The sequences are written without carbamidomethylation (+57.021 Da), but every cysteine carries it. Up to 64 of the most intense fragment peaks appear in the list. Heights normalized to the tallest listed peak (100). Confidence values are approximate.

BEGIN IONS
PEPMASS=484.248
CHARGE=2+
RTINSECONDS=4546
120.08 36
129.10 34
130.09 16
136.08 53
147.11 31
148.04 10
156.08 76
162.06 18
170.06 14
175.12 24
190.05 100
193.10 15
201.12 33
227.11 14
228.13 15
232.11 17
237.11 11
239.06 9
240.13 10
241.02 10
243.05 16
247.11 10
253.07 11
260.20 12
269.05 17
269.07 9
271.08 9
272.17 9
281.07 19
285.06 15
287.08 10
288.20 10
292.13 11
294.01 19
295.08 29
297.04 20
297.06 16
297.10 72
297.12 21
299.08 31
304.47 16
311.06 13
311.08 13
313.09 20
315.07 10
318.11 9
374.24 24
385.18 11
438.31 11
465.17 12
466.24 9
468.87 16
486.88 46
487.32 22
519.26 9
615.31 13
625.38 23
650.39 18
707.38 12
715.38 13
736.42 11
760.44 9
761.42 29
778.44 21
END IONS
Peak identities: 190.05 is b1, 136.08 is imm(Y), 129.10 is y1-H2O, 147.11 is y1, 761.42 is y6-NH3, 374.24 is y3, 487.32 is y4, 778.44 is y6, 162.06 is a1, 650.39 is y5, 130.09 is y1-NH3, 260.20 is y2, 318.11 is b2, 519.26 is int(QYLN)
Matches:
  [+42.0106]-M[+15.9949]QYLNIK - firm
Mods: acetylation on the N-terminus and oxidation on M1
Theoretical neutral mass: 966.4845 Da
Matched intensity: 30%
Cleavages seen: 6 of 6
Protein match: Tyrosine-protein kinase JAK1 (JAK1, P23458)
Location: 1-7

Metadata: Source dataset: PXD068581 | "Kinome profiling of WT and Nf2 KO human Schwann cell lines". The origin of the sample is Homo sapiens. Sample details: strain: hTERT ipn02.3 2lambda Schwann cell line; material: cultured Schwann cells; genotype: NF2 knockout; clone: NF2 knockout clone 3; medium: DMEM with 10% fetal bovine serum; extract: multiplexed kinase inhibitor bead (MIB) enrichment. Digestion enzyme: trypsin. Which instrument and fragmentation? Q Exactive HF and HCD.